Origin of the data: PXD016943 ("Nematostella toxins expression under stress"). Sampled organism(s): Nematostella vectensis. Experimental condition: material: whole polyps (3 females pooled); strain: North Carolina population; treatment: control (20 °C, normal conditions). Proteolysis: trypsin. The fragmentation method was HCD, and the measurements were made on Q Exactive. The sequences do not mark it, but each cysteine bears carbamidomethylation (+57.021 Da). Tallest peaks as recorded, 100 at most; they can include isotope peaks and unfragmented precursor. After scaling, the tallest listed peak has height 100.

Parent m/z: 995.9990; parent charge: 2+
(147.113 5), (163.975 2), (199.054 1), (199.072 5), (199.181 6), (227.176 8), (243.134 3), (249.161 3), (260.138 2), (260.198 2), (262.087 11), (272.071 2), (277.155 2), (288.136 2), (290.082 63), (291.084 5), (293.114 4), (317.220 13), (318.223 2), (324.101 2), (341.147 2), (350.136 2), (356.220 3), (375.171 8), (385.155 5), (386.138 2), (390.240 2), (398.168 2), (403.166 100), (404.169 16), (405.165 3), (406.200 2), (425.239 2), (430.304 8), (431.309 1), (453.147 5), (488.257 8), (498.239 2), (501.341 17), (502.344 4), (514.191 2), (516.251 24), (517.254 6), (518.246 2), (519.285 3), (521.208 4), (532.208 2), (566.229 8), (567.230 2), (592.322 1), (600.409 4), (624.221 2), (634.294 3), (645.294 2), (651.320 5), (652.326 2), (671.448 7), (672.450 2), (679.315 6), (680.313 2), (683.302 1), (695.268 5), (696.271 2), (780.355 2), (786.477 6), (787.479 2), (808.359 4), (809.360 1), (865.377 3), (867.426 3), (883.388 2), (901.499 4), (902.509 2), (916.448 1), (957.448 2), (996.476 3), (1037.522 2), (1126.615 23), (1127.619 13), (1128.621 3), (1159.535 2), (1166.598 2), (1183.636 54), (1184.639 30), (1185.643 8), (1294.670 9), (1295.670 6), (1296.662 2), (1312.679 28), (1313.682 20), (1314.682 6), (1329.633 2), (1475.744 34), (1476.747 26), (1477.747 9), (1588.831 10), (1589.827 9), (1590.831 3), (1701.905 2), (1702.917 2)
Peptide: CELLYEGPQDDAVALGIK, probability 99%
Error: +5.9 ppm | Bond coverage: 15 of 17 | From protein: Tr-type G domain-containing protein (NEMVEDRAFT_v1g162182, A7RSB9) | Location: 341-358 | Organism: Nematostella vectensis
Fragment ions:
147.11 → y1
260.20 → y2
317.22 → y3
430.30 → y4
501.34 → y5
600.41 → y6
671.45 → y7
786.48 → y8
901.50 → y9
1126.62 → y11
1183.64 → y12
592.32 → y12++
1312.68 → y13
1475.74 → y14
1588.83 → y15
1701.91 → y16
290.08 → b2
403.17 → b3
516.25 → b4
679.32 → b5
808.36 → b6
865.38 → b7
1294.67 → y13-H2O
272.07 → b2-H2O
385.16 → b3-H2O
498.24 → b4-H2O
262.09 → a2
375.17 → a3
488.26 → a4
651.32 → a5
199.18 → LL-CO internal
227.18 → LL internal
243.13 → EL internal
249.16 → LY-CO internal
277.16 → LY internal
293.11 → YE internal
341.15 → PQD internal
350.14 → YEG internal
356.22 → ELL internal
390.24 → LLY internal
398.17 → GPQD internal
406.20 → LYE internal
519.29 → ELLY internal
291.08 → b2 13C
318.22 → y3 13C
404.17 → b3 13C
431.31 → y4 13C
502.34 → y5 13C
517.25 → b4 13C
652.33 → a5 13C
672.45 → y7 13C
680.31 → b5 13C
787.48 → y8 13C
809.36 → b6 13C
902.51 → y9 13C
1127.62 → y11 13C
1128.62 → y11 13C2
1184.64 → y12 13C
1185.64 → y12 13C2
1295.67 → y13-H2O 13C
1296.66 → y13-H2O 13C2
1313.68 → y13 13C
1314.68 → y13 13C2
1476.75 → y14 13C
1477.75 → y14 13C2
1589.83 → y15 13C
1590.83 → y15 13C2
1702.92 → y16 13C